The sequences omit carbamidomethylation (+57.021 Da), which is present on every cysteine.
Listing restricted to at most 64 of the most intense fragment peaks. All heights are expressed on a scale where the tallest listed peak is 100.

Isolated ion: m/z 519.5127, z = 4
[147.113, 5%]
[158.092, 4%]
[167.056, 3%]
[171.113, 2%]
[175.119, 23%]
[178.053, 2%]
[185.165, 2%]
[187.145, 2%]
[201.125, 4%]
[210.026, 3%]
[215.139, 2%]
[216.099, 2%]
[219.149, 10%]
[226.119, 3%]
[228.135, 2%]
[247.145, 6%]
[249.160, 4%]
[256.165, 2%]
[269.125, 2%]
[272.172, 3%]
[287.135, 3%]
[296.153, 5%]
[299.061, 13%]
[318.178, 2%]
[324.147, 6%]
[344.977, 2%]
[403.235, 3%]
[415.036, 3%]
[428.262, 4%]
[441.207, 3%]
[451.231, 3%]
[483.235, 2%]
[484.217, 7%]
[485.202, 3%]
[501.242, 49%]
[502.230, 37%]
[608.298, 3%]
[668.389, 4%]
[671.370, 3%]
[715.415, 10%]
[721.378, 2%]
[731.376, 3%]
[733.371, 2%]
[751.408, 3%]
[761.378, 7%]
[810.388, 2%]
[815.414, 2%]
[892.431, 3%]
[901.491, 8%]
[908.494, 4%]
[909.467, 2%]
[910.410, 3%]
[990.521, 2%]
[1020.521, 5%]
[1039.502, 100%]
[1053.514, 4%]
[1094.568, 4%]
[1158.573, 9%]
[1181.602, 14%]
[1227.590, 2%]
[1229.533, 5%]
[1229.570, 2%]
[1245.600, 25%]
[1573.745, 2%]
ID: FVVGVDNVSSQQM[Oxidation]HEVRK (98%)
Molecular formula: C88H143N27O29S
Precursor error: -2.3 ppm
Share of listed intensity explained: 19%
Cleavages seen: 9 of 17
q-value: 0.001
Protein: Large ribosomal subunit protein uL10 (RPP0, P05317)
Organism: Saccharomyces cerevisiae
Observed mass: 2074.022 Da
Specificity: one end was not made by the enzyme
Order taken from the database: F1-V2, V3-G4, D6-N7, S10-Q12, H14-R17
Fragment matches: {"y1": 147.113, "a2": 219.149, "b2": 247.145, "b4": 403.235, "y5": 668.389, "b7": 731.376, "y6": 815.414, "y9-CH4SO": 1094.568, "y9": 1158.573, "y10-CH4SO": 1181.602, "y10-H2O": 1227.590, "y10": 1245.600, "y13": 1573.745}

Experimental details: Species listed for the study: Chlamydomonas reinhardtii and Saccharomyces cerevisiae. Yeast grown in full glucose medium, glass-bead lysis, GFP-Trap pull-down, on-bead trypsin digest, C18 stage tips; 30 cm C18 column, 90 min gradient, Q Exactive HF, data-dependent top15 HCD. Sample conditions: material: cell lysate; medium: full medium with 2% glucose; extract: GFP-Trap co-immunoprecipitation, on-bead tryptic digest. The proteins were cleaved with trypsin. The experiment used Q Exactive HF as its mass spectrometer. Processing: isotope clusters collapsed and converted to charge 1; other peaks left as measured.